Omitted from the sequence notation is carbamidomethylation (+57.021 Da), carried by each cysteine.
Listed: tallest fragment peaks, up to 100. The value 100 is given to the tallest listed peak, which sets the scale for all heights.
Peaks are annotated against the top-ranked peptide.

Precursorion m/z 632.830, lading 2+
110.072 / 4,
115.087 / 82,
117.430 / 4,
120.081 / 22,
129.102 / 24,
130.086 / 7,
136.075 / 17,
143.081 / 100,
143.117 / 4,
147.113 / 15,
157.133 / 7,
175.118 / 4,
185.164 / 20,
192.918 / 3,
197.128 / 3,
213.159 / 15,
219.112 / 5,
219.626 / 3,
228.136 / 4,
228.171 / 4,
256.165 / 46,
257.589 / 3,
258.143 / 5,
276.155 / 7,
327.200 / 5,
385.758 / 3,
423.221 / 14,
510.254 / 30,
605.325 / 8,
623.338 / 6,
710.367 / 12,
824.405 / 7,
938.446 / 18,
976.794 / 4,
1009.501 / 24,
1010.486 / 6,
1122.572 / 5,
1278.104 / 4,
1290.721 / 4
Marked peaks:
147.113: y1 +K
276.155: y2 +E
423.221: y3 +F
510.254: y4 +S
623.338: y5 +L
710.367: y6 +S
824.405: y7 +N
938.446: y8 +N
1009.501: y9 +A
1122.572: y10 +L
143.081: b1 +(+43.01)-V
256.165: b2 +L
327.200: b3 +A
129.102: y1-H2O
130.086: y1-NH3
258.143: y2-H2O
605.325: y5-H2O
115.087: a1
228.171: a2
120.081: Imm-F
Assignment: (+43.01)-VLANNSLSFEK - secure, 99%
Modifications: carbamylation on the N-terminus | Molecular formula: C55H89N15O19 | Calculated monoisotopic mass: 1263.6459 Da | Bonds covered: 10 of 10 | Source protein: Signal recognition particle subunit SRP72 (SRP72, O76094) | Precursor neutral mass: 1263.645 Da | Order taken from the database: none

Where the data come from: The sample material stems from Homo sapiens. Conditions of this sample: material: lung tissue; clinical group: adjacent non-tumor lung; method: label-free LC-MS/MS, Q Exactive, basic reversed-phase fractionation; fraction: bRPLC fraction 07. Digestion of the proteins employed trypsin. The peptide ions were fragmented by HCD.